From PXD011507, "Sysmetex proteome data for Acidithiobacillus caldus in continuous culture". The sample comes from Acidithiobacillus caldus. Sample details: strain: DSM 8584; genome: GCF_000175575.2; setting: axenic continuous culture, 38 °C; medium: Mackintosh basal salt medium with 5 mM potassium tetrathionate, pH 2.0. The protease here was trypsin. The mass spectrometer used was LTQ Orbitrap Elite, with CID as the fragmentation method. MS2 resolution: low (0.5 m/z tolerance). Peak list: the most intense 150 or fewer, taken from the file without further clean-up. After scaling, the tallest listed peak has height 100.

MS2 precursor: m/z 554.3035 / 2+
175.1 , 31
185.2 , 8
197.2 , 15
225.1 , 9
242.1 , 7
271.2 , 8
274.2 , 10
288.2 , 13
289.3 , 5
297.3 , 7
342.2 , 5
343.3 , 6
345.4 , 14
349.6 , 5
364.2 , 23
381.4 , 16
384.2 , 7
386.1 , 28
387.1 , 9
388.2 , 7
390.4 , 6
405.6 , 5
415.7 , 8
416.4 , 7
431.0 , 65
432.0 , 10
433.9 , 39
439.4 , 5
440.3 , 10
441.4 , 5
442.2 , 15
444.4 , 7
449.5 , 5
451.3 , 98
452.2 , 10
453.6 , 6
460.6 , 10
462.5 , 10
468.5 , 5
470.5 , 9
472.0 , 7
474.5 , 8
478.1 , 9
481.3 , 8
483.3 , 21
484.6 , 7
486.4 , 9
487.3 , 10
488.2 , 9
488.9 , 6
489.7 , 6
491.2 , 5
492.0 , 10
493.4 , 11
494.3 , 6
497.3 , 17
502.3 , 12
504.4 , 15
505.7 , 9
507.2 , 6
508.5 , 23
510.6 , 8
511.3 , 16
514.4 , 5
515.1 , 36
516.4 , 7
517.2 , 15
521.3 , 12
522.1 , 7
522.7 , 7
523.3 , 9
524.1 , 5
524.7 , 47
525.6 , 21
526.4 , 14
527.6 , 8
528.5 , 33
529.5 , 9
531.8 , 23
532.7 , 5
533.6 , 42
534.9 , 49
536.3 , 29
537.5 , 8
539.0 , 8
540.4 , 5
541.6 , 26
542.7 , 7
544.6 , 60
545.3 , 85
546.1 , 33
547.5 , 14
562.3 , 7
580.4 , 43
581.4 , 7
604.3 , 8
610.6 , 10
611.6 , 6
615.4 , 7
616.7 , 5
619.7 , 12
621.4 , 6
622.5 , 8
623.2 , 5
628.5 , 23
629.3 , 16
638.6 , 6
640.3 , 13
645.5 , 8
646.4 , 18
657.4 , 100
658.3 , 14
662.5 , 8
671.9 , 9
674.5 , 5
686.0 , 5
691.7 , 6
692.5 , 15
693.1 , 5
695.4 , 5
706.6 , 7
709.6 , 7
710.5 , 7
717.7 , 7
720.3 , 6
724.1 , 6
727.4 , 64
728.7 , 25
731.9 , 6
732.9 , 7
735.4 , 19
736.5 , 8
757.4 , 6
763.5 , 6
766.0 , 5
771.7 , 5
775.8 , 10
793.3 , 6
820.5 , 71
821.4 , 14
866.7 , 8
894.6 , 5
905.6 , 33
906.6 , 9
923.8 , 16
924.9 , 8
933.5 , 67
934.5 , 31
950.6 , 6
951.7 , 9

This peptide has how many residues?
It contains 10 residues.

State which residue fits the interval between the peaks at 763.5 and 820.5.
Observed 57.0, residue mass 57.0, matched to glycine (G).

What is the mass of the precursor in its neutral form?
That works out to 1106.592 Da: (m/z − 1.00728) × 2.

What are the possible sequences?
- IAGMNLYGLR, secure

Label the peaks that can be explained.
y1 = 175.1; y2 = 288.2; y3 = 345.4; y4 = 508.5; y5 = 621.4; y6 = 735.4; y7^2 = 433.9; b2 = 185.2; b3 = 242.1; b5 = 487.3; b7 = 763.5; b8 = 820.5; b9 = 933.5; prec-18^2 = 545.3; y6+i = 736.5; b8+i = 821.4; b9+i = 934.5

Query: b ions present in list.
b2, b3, b5, b7, b8 and b9.

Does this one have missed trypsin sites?
The peptide contains none.

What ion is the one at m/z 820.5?
That's b8 at m/z 820.5, in other words the first 8 residues (IAGMNLYG), charge 1+.